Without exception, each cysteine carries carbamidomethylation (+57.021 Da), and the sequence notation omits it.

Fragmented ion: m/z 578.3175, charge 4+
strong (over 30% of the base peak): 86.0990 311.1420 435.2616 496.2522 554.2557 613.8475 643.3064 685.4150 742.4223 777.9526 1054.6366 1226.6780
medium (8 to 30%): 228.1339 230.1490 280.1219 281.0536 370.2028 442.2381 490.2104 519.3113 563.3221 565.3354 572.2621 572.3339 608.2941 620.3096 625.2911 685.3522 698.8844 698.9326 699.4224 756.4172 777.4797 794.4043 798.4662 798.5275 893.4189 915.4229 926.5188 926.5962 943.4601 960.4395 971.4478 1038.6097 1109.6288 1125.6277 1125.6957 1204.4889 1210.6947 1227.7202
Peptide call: ESVQQAIASGITAQQIIHFLR
Probability: 90%
Competing matches: none in contention
Molecular formula: C102H168N30O31
Monoisotopic mass: 2309.2492 Da
Precursor mass error: -3.6 ppm
Matched intensity: 48%
Observed mass: 2309.241 Da
Identified fragments:
mz,ion
86.0990,imm. L/I
228.1339,int VQ
554.2557,b5-H2O
563.3221,y9++
572.2621,b5
572.3339,y4
613.8475,y10++
625.2911,b6-H2O
643.3064,b6
685.4150,y5
742.4223,y13++
777.9526,y14++
1038.6097,y19-H2O++
1054.6366,y8
1226.6780,y10

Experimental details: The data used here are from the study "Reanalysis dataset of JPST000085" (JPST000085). Material from Homo sapiens was analysed. iPSC (585A1) protein digest analysed without prefractionation on a 2-m monolithic silica C18 capillary column, TripleTOF 5600; searched with ProteinPilot, X!Tandem and Comet against UniProt/Swiss-Prot human, 1% FDR. The sample: strain: 585A1 induced pluripotent stem cell line; material: cells. The peptides result from digestion with trypsin. The mass spectrometer was TripleTOF 5600.